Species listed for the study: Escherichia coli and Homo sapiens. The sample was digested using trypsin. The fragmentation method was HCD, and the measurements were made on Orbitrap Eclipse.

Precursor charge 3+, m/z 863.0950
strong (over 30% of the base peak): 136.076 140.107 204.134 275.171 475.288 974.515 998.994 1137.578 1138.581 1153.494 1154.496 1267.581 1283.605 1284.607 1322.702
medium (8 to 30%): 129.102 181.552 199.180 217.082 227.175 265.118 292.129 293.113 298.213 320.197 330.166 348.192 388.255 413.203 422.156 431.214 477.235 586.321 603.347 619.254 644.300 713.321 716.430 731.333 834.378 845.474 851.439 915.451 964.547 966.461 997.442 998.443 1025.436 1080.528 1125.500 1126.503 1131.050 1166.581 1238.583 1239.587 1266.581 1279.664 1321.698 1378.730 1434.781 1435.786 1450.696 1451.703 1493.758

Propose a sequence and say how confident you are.
SRAEAESMYQIK(prop)YEELQSLAGK
Conf.: 0.90
Next best: none in contention

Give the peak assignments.
y1-18 = 129.10, immonium Y = 136.08, y2 = 204.13, y3 = 275.17, y4 = 388.26, internal-YEE = 422.16, y5 = 475.29, internal-K(prop)YE = 477.24, y6-17 = 586.32, y6 = 603.35, b6 = 644.30, b7-18 = 713.32, y7 = 716.43, b7 = 731.33, y8 = 845.47, y9 = 974.52, a9 = 997.44, b9 = 1025.44, a10 = 1125.50, a10 13C = 1126.50, y10 = 1137.58, y10 13C = 1138.58, b10 = 1153.49, b10 13C = 1154.50, a11 = 1238.58, a11 13C = 1239.59, b11 = 1266.58, y11 = 1321.70, y12 = 1434.78, b12 = 1450.70

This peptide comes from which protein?
Keratin, type II cytoskeletal 8 (KRT8, P05787, Homo sapiens), residues 274 to 295.